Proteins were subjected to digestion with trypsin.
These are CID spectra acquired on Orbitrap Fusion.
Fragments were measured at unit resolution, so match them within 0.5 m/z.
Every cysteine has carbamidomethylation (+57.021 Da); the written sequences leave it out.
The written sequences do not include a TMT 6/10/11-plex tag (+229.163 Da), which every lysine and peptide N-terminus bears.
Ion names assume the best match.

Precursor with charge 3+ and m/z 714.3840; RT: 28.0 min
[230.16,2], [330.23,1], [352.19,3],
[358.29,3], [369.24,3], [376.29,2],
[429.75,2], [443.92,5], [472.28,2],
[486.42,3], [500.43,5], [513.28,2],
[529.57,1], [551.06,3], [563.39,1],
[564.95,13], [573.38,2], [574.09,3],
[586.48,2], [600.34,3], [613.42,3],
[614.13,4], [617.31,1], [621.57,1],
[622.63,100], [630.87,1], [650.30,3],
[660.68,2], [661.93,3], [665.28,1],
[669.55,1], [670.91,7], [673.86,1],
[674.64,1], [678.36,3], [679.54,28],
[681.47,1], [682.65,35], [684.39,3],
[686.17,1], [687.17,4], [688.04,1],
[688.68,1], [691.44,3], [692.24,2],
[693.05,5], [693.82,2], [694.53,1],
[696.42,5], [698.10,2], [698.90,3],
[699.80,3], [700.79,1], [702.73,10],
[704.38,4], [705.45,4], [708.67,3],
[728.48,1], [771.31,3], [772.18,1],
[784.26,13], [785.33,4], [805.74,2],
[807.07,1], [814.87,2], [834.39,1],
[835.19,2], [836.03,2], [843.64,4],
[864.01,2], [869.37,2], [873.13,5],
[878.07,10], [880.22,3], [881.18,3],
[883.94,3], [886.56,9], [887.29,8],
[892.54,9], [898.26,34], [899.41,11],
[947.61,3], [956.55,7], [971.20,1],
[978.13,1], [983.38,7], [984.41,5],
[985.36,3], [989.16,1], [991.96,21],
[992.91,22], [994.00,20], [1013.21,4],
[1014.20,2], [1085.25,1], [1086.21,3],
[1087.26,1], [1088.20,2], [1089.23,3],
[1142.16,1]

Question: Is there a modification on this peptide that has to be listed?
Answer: No modification to report.

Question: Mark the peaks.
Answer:
| m/z | ion |
|---|---|
| 369.24 | y3 +PPR |
| 600.34 | y6 +SGS |
| 687.17 | y7 +S |
| 784.26 | y8 +P |
| 898.26 | y9 +N |
| 1013.21 | y10 +D |
| 892.54 | y15++ |
| 358.29 | b1 +Q |
| 886.56 | b4 +NGK |
| 564.95 | b6++ +LE |
| 622.63 | b7++ +D |
| 679.54 | b8++ +N |
| 771.31 | b10++ +PS |
| 814.87 | b11++ +S |
| 887.29 | b13++ +GS |
| 878.07 | b13-H2O++ |
| 688.04 | y7 13C |
| 785.33 | y8 13C |
| 899.41 | y9 13C |
| 1014.20 | y10 13C |

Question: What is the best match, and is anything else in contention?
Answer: QNGKLEDNPSSGSPPR
Confidence in the match: 99%

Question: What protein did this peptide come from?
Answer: CTD small phosphatase-like protein 2 (CTDSPL2, Q05D32), residues 122 to 137.